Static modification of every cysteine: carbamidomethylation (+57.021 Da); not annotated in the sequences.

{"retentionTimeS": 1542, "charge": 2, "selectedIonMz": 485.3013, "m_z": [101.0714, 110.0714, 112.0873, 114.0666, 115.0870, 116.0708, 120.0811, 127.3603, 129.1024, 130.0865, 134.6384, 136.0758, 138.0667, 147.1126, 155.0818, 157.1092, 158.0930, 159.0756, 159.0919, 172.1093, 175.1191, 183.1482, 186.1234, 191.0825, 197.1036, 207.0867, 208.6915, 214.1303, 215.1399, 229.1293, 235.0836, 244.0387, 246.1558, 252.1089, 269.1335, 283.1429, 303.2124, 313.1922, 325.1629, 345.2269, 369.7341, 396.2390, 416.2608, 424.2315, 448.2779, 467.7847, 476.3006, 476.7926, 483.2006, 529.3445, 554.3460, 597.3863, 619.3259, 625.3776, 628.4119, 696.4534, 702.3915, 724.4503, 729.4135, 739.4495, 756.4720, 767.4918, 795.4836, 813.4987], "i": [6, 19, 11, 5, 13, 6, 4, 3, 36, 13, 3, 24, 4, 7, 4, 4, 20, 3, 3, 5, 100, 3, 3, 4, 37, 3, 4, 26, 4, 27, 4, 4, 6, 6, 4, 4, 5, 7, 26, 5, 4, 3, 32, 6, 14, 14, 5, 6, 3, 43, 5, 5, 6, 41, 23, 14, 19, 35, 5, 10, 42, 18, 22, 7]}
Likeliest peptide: GRQVIAVAR, probability 99%
Elemental formula: C41H76N16O11; Share of listed intensity explained: 69%; Bond coverage: 7 of 8; Precursor neutral mass: 968.588 Da; Order taken from the database: G1-R2
Fragment annotation: 175.1191 y_1; 529.3445 y_5; 756.4720 y_7; 625.3776 b_6; 197.1036 b_2-NH3; 724.4503 b_7; 416.2608 y_4; 229.1293 y_2-NH3; 214.1303 b_2; 325.1629 b_3-NH3; 628.4119 y_6; 795.4836 b_8; 158.0930 y_1-NH3; 767.4918 a_8; 448.2779 y_8-NH3^2; 696.4534 a_7; 112.0873 imm(R-NH3); 739.4495 y_7-NH3; 313.1922 b_6^2; 246.1558 y_2; 101.0714 imm(Q); 424.2315 b_4-NH3; 476.7926 parent-NH3^2; 554.3460 b_5; 597.3863 a_6; 476.3006 parent-H2O^2; 345.2269 y_3; 157.1092 y_1-H2O

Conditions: Source organism: Homo sapiens. Sample conditions: run type: fraction series; material: kidney cortex biopsy, pooled; fraction: gel slice 15. Digestion enzyme: trypsin. MS instrument: Q Exactive HF.